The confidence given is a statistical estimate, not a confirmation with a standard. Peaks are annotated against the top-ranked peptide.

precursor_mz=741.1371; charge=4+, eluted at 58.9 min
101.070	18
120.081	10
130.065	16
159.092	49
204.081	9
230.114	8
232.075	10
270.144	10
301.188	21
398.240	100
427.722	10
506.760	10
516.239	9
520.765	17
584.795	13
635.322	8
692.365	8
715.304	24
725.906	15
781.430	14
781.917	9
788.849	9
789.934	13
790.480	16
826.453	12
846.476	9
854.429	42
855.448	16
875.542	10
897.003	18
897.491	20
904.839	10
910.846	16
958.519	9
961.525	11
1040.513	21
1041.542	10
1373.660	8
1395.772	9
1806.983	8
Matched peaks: 301.19 -> y3 +PGK | 398.24 -> y4 +P | 725.91 -> y13++ | 789.93 -> y14++ +Q | 846.48 -> y15++ +I | 897.00 -> y16++ +T | 232.08 -> b2 +AC[+57.0215] | 516.24 -> b4 +QR | 854.43 -> b7 +PQL | 427.72 -> b7++ | 1040.51 -> b8 +W | 520.77 -> b8++ | 584.80 -> b9++ +Q | 635.32 -> b10++ +T | 781.43 -> y14-NH3++ | 204.08 -> a2 | 230.11 -> int QT | 101.07 -> immonium Q | 120.08 -> immonium F | 159.09 -> immonium W
Proposed sequence: AC[+57.0215]QRPQLWQTIQTQGHFQLQLPPGK with an M+1 precursor
ID confidence: 0.90
Theoretical neutral mass: 2959.5239 Da; Explained intensity: 63%; Protein's organism: Homo sapiens; Order not fixed by the main ion series: A1-C2, Q3-R4, P5-L7, T13-L21, P23-K25

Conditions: The biological material was derived from Homo sapiens. Protease used: trypsin. Peptide fragmentation: HCD.